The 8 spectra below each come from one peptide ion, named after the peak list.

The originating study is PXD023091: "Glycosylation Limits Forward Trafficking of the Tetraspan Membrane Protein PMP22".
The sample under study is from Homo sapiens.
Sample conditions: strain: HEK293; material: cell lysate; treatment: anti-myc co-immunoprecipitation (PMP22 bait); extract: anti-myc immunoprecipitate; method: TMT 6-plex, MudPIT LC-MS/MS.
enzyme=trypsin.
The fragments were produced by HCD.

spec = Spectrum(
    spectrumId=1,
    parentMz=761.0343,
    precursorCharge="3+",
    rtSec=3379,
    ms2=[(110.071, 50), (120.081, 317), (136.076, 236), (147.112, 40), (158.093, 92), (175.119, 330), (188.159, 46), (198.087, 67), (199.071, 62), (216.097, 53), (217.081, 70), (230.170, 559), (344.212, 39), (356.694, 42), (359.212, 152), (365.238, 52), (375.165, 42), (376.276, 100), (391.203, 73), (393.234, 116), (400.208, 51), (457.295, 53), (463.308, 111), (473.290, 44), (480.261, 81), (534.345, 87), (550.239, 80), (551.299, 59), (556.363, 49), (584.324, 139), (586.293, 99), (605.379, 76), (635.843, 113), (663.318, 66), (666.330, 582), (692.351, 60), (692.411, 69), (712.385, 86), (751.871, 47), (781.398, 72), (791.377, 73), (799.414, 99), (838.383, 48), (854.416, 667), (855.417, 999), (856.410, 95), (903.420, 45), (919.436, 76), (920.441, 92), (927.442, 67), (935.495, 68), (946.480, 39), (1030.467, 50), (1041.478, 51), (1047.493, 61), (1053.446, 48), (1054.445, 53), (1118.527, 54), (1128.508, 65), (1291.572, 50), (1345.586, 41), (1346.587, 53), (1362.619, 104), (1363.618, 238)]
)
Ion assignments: 175.12: y1 +R, 550.24: y4 +C[Carbamidomethyl]NT, 663.32: y5 +L, 791.38: y6 +Q, 919.44: y7 +Q, 1047.49: y8 +Q, 1118.53: y9 +A, 359.21: b1 +[TMT6plex]-E, 584.32: b3 +PQ, 712.39: b4 +Q, 799.41: b5 +S, 946.48: b6 +F, 158.09: y1-NH3, 1030.47: y8-NH3, 781.40: b5-H2O, 120.08: imm F, 230.17: intact tag, 920.44: y7 M+1
Ranking: {"[TMT6plex]-EPQQSFSEAQQQLC[Carbamidomethyl]NTR via the M+1 peak": 0.99}
Formula: C91[13C]4H151N28[15N]O34S
Explained intensity: 31%
Source protein: Golgin subfamily B member 1 (GOLGB1, Q14789)
Measured neutral mass: 2280.081 Da (M+1 peak)
Residues the ladder does not order: P2-Q3, S7-E8, C14-T16

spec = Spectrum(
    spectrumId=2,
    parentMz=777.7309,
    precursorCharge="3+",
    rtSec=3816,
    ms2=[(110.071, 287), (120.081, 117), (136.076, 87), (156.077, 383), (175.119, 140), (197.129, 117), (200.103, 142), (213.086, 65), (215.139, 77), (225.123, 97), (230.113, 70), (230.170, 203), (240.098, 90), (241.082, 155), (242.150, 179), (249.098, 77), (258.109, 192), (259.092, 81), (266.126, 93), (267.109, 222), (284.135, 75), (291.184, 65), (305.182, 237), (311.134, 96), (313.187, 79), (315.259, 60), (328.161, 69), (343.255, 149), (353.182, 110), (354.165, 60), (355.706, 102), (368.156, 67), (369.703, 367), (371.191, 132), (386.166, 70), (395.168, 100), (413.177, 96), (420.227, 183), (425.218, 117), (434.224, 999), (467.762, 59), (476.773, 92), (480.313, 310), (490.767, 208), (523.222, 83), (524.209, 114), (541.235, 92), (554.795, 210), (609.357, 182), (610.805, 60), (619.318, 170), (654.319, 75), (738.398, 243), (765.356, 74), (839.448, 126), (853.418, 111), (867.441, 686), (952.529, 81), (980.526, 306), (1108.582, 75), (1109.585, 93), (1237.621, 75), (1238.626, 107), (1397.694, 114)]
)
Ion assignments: 156.08: y1 +H, 284.14: y2 +Q, 413.18: y3 +E, 541.24: y4 +Q, 654.32: y5 +I, 853.42: y7 +AQ, 343.26: b1 +[TMT6plex]-L, 480.31: b2 +H, 609.36: b3 +E, 305.18: b3^2+, 738.40: b4 +E, 369.70: b4^2+, 867.44: b5 +E, 434.22: b5^2+, 980.53: b6 +I, 490.77: b6^2+, 1108.58: b7 +Q, 554.80: b7^2+, 1237.62: b8 +E, 619.32: b8^2+, 266.13: y2-H2O, 267.11: y2-NH3, 395.17: y3-H2O, 523.22: y4-H2O, 524.21: y4-NH3, 765.36: y6-NH3, 425.22: b5-H2O^2+, 610.81: b8-NH3^2+, 315.26: a1, 839.45: a5, 952.53: a6, 200.10: internal QA, 230.11: internal QE-CO, 240.10: internal QE-H2O, 241.08: internal EE-H2O, 242.15: internal IQ, 258.11: internal QE, 259.09: internal EE, 313.19: internal LQA, 328.16: internal QAQ, 353.18: internal EIQ-H2O, 368.16: internal QEQ-H2O, 371.19: internal EIQ, 386.17: internal QEQ, 110.07: imm H, 230.17: intact tag, 1109.59: b7 M+1, 1238.63: b8 M+1
Ranking: {"[TMT6plex]-LHEEEIQELQAQIQEQH": 0.99}
Formula: C97[13C]4H160N27[15N]O35
Error: +0.1 ppm
Explained intensity: 84%
Source protein: Vimentin (VIM, P08670)
Measured neutral mass: 2330.171 Da
Residues the ladder does not order: L9-Q10, A11-Q12

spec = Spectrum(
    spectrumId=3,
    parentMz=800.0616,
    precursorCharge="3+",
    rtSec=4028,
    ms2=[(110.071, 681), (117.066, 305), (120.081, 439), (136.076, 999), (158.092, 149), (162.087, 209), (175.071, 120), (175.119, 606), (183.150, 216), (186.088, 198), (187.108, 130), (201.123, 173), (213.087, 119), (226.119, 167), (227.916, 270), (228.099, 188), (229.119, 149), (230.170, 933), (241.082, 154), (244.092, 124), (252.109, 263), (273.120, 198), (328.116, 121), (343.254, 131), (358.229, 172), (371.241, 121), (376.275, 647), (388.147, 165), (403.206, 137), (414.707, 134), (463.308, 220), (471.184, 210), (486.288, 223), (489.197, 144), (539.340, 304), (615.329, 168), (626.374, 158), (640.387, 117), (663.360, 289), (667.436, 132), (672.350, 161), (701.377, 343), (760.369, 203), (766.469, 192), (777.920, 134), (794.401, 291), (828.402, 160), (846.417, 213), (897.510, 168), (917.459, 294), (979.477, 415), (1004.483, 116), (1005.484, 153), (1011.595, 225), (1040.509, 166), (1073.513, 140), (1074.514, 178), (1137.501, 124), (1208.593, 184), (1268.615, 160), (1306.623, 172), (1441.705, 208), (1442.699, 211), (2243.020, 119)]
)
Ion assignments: 175.12: y1 +R, 403.21: y3 +NN, 663.36: y5 +FI, 794.40: y6 +M, 979.48: y8 +GQ, 358.23: b1 +[TMT6plex]-Q, 486.29: b2 +Q, 615.33: b3 +E, 672.35: b4 +G, 846.42: b6 +SS, 917.46: b7 +A, 1004.48: b8 +S, 158.09: y1-NH3, 828.40: b6-H2O, 1073.51: b9-H2O, 120.08: imm F, 230.17: intact tag, 1005.48: b8 M+1, 1074.51: b9-H2O M+1
Ranking: {"[TMT6plex]-QQEGSSASSVDLGQMFINNR via the M+1 peak": 0.99}
Formula: C96[13C]4H162N29[15N]O36S
Explained intensity: 35%
Source protein: MAX gene-associated protein (MGA, Q8IWI9)
Measured neutral mass: 2397.163 Da (M+1 peak)
Residues the ladder does not order: S9-L12, G13-Q14, F16-I17

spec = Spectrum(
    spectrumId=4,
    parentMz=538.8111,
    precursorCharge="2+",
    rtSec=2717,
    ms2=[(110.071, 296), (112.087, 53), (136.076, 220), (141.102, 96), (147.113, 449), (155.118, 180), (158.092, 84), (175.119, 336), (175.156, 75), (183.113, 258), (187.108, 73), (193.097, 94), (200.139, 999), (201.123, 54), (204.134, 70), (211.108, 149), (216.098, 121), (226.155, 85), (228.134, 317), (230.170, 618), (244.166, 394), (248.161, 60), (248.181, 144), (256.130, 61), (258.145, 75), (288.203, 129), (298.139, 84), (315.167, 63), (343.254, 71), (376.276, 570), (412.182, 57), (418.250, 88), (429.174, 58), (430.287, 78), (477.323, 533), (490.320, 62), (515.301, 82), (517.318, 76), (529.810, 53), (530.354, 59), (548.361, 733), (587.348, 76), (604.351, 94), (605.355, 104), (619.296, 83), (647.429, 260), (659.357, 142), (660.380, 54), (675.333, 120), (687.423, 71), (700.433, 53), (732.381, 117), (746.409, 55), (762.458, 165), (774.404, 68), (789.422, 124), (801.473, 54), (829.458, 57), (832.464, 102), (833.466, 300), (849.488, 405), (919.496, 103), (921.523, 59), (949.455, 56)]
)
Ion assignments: 376.28: y1 +K[TMT6plex], 477.32: y2 +T, 548.36: y3 +A, 647.43: y4 +V, 762.46: y5 +D, 849.49: y6 +S, 228.13: b2 +NL, 315.17: b3 +S, 530.35: y3-H2O, 832.46: y6-NH3, 211.11: b2-NH3, 298.14: b3-NH3, 412.18: b4-H2O, 200.14: a2, 529.81: p-H2O^2+, 183.11: internal LS-H2O, 201.12: internal LS, 230.17: intact tag
Ranking: {"NLSDVATK[TMT6plex]": 0.99}
Formula: C43[13C]4H82N11[15N]O16
Error: +0.0 ppm
Explained intensity: 50%
Source protein: Junction plakoglobin (JUP, P14923)
Measured neutral mass: 1075.608 Da
Residues the ladder does not order: N1-L2

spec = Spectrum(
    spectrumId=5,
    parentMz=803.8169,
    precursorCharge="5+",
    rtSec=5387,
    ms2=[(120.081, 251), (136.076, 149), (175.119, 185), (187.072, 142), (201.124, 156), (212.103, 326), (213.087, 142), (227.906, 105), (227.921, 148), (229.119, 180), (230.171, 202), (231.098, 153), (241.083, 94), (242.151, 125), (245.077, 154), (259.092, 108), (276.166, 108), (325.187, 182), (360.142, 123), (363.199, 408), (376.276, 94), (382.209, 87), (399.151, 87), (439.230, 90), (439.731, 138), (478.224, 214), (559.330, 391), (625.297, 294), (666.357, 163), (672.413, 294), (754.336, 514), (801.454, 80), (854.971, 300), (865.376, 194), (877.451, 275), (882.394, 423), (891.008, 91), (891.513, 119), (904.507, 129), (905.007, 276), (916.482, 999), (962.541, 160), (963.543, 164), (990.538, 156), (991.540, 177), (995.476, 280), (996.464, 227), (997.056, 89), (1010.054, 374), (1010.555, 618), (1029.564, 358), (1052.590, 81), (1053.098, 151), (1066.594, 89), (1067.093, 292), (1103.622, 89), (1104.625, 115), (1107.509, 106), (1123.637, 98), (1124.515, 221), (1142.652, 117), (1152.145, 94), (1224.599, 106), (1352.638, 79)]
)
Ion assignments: 175.12: y1 +R, 276.17: y2 +T, 363.20: y3 +S, 478.22: y4 +D, 625.30: y5 +F, 754.34: y6 +E, 882.39: y7 +Q, 995.48: y8 +L, 1124.52: y9 +E, 1352.64: y11 +EV, 559.33: b3 +[TMT6plex]-LSE, 672.41: b4 +L, 801.45: b5 +E, 916.48: b6 +D, 1029.56: b7 +L, 1142.65: b8 +L, 854.97: b13^2+, 904.51: b14^2+ +V, 1010.05: b16^2+ +PN, 1066.59: b17^2+ +I, 865.38: y7-NH3, 187.07: internal GE, 201.12: internal DL-CO, 212.10: internal PN, 213.09: internal ET-H2O, 229.12: internal DL, 231.10: internal ET, 241.08: internal EE-H2O, 242.15: internal LQ, 245.08: internal ED, 259.09: internal EE, 325.19: internal PNI, 360.14: internal ETE, 666.36: internal PSRPEV, 120.08: imm F, 230.17: intact tag, 905.01: b14^2+ M+1, 1010.56: b16^2+ M+1, 1067.09: b17^2+ M+1
Ranking: {"[TMT6plex]-LSELEDLLPSRPEVPNIIGETEEVELQEFDSTR via the M+2 peak": 0.98}
Formula: C172[13C]4H283N42[15N]O63
Explained intensity: 75%
Source protein: DnaJ homolog subfamily A member 2 (DNAJA2, O60884)
Measured neutral mass: 4014.048 Da (M+2 peak)
Residues the ladder does not order: L1-E3, P9-E13, P15-N16, I18-E22, E23-V24

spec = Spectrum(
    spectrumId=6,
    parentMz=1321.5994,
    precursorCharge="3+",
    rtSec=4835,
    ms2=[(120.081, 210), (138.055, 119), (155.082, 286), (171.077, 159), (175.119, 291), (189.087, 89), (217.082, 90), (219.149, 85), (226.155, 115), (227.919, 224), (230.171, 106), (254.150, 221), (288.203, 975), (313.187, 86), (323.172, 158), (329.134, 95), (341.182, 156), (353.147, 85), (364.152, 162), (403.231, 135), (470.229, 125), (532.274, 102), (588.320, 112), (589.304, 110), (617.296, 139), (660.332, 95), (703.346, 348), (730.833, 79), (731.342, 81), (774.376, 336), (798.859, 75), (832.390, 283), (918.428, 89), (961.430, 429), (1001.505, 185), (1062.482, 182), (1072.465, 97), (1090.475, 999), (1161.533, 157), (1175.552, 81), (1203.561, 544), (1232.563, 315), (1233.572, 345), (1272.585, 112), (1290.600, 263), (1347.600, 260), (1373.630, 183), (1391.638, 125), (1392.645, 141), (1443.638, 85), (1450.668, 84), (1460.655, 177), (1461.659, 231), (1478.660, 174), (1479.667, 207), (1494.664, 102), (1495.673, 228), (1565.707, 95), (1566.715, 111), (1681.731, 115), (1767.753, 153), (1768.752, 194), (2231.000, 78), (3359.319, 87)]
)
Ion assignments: 175.12: y1 +R, 288.20: y2 +L, 403.23: y3 +D, 532.27: y4 +E, 660.33: y5 +Q, 774.38: y6 +N, 1001.51: y8 +NL, 1161.53: y9 +C[Carbamidomethyl], 1232.56: y10 +A, 1347.60: y11 +D, 1494.66: y12 +F, 1565.71: y13 +A, 1767.75: y15 +SD, 588.32: b3 +[TMT6plex]-TQE, 703.35: b4 +D, 832.39: b5 +E, 961.43: b6 +E, 1090.48: b7 +E, 1203.56: b8 +I, 1290.60: b9 +S, 1391.64: b10 +T, 1478.66: b11 +S, 1072.47: b7-H2O, 1272.59: b9-H2O, 1373.63: b10-H2O, 1460.66: b11-H2O, 1062.48: a7, 1450.67: a11, 155.08: internal PG, 171.08: internal ST-H2O, 189.09: internal ST, 217.08: internal SE, 254.15: internal PGV, 341.18: internal SPGV, 364.15: internal SEF, 470.23: internal PGVSE, 617.30: internal PGVSEF, 120.08: imm F, 230.17: intact tag, 1233.57: y10 M+1, 1392.65: b10 M+1, 1461.66: b11-H2O M+1, 1479.67: b11 M+1, 1495.67: y12 M+1, 1566.72: y13 M+1, 1768.75: y15 M+1
Ranking: {"[TMT6plex]-TQEDEEEISTSPGVSEFVSDAFDAC[Carbamidomethyl]NLNQEDLR via the M+2 peak": 0.99}
Formula: C162[13C]4H255N42[15N]O67S
Explained intensity: 85%
Source protein: Synapse-associated protein 1 (SYAP1, Q96A49)
Measured neutral mass: 3961.776 Da (M+2 peak)
Residues the ladder does not order: T1-E3, P12-V18, S19-D20, N26-L27

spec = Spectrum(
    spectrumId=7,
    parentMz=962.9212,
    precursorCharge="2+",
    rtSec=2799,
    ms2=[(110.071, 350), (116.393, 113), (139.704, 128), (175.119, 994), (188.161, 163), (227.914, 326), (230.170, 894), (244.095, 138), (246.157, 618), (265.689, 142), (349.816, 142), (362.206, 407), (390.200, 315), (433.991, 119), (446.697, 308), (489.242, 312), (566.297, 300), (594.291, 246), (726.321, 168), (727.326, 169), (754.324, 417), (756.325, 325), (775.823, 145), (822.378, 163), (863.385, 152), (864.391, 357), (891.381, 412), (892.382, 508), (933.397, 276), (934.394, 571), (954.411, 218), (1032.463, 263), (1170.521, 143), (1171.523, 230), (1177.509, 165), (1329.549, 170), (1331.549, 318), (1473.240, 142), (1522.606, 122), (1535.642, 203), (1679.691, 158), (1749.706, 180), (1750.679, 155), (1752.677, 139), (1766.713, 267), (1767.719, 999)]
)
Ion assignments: 175.12: y1 +R, 246.16: y2 +A, 489.24: y4 +NE, 933.40: y8, 1032.46: y9 +V, 1329.55: y11 +C[Carbamidomethyl]H, 390.20: b1 +[TMT6plex]-C[Carbamidomethyl], 594.29: b3 +GF, 754.32: b4 +C[Carbamidomethyl], 891.38: b5 +H, 362.21: a1, 566.30: a3, 863.39: a5, 110.07: imm H, 230.17: intact tag, 864.39: a5 M+1, 892.38: b5 M+1, 934.39: y8 M+1
Ranking: {"[TMT6plex]-C[Carbamidomethyl]GFC[Carbamidomethyl]HVGEEENEAR via the M+2 peak": 0.99}
Formula: C75[13C]4H120N23[15N]O28S2
Explained intensity: 56%
Source protein: PHD finger protein 6 (PHF6, Q8IWS0)
Measured neutral mass: 1923.828 Da (M+2 peak)
Residues the ladder does not order: G2-F3, G7-E10, N11-E12

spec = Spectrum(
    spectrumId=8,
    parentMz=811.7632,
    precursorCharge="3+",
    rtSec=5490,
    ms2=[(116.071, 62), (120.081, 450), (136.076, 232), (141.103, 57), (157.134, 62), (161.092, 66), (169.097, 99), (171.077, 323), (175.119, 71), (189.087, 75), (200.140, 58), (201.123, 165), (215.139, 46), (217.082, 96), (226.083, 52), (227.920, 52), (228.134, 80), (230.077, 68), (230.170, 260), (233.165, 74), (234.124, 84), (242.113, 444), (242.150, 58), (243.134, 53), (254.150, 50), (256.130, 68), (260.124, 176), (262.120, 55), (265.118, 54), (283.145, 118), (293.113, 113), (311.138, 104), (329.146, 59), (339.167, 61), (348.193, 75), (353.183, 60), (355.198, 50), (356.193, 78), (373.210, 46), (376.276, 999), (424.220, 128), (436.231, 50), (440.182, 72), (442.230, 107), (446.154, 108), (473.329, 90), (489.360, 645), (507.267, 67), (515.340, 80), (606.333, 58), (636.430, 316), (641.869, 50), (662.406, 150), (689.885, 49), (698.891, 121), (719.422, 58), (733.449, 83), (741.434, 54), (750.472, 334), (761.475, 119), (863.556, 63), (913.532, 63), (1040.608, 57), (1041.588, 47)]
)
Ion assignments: 376.28: y1 +K[TMT6plex], 489.36: y2 +I, 636.43: y3 +F, 750.47: y4 +N, 863.56: y5 +L, 189.09: b2 +ST, 260.12: b3 +A, 373.21: b4 +I, 733.45: y4-NH3, 171.08: b2-H2O, 242.11: b3-H2O, 355.20: b4-H2O, 442.23: b5-H2O, 161.09: a2, 200.14: internal LN-CO, 201.12: internal IS, 215.14: internal EL-CO, 217.08: internal SE, 228.13: internal LN, 230.08: internal ND, 234.12: internal NF-CO, 243.13: internal EL, 262.12: internal NF, 265.12: internal YE-CO, 283.15: internal FY-CO, 293.11: internal YE, 311.14: internal FY, 348.19: internal SLF, 424.22: internal LFY, 440.18: internal FYE, 446.15: internal SEND, 120.08: imm F, 136.08: imm Y, 230.17: intact tag
Ranking: {"STAISLFYELSENDLNFIK[TMT6plex]": 0.90}
Formula: C109[13C]4H174N23[15N]O35
Error: -0.0 ppm
Explained intensity: 75%
Source protein: Elongation factor 2 (EEF2, P13639)
Measured neutral mass: 2432.268 Da
Residues the ladder does not order: S1-T2, S5-D14